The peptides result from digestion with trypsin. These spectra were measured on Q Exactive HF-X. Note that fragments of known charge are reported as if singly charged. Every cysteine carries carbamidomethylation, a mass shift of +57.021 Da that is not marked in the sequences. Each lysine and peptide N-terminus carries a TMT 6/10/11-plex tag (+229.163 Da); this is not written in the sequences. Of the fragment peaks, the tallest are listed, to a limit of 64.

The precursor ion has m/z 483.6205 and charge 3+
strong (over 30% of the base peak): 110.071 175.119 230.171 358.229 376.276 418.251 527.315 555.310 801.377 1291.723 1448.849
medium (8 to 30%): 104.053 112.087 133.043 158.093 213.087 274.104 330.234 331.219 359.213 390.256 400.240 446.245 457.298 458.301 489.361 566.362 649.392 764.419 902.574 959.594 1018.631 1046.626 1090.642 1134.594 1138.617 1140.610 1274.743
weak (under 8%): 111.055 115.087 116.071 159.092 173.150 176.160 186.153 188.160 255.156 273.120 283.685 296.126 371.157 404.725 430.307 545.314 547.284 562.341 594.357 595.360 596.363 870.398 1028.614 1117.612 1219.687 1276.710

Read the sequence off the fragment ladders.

The precursor ion (m/z 483.6205, charge 3+) has a neutral mass of 1447.840 Da.

From a start of water plus a proton (19.018), the y ions read from the C-terminal end:
y1 175.119: +156.101 = R
y? 547.284: +372.165 = a gap consistent with W + W
y? 1090.642: +543.358 = a gap (residues unknown)
Subtract the last y ion from the whole peptide (MH+): 358.20 = E with the terminal +229.16

Start at 1.007 (a proton) and follow the b series from the N-terminus:
b1 359.213: +358.206 = E with the terminal +229.16
b2 446.245: +87.032 = S
b3 545.314: +99.069 = V
b4 902.574: +357.260 = K(+229.16)
b5 959.594: +57.020 = G
b6 1046.626: +87.032 = S
b8 1274.743: +228.117 = perhaps D + L/I, or E + V (order unknown)
Step from the last b ion to MH+ less water: 156.09 = R

The steps fix ESVKGS<gap 228.117>R, where a mass stands for residues that they leave open.

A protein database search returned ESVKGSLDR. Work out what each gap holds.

228.117 = LD (calculated 228.111)
Total: 1447.840 Da calculated, 1447.840 Da from the precursor.

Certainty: firm
Peak identities:
mz,ion
112.087,immonium R-NH3
158.093,y1-NH3
175.119,y1
230.171,tag ion
273.120,y2-NH3
331.219,a1
359.213,b1
418.251,a2
446.245,b2
545.314,b3
547.284,y5
902.574,b4
959.594,b5
1018.631,a6
1028.614,b6-H2O
1046.626,b6
1090.642,y8
1274.743,b8
1448.849,prec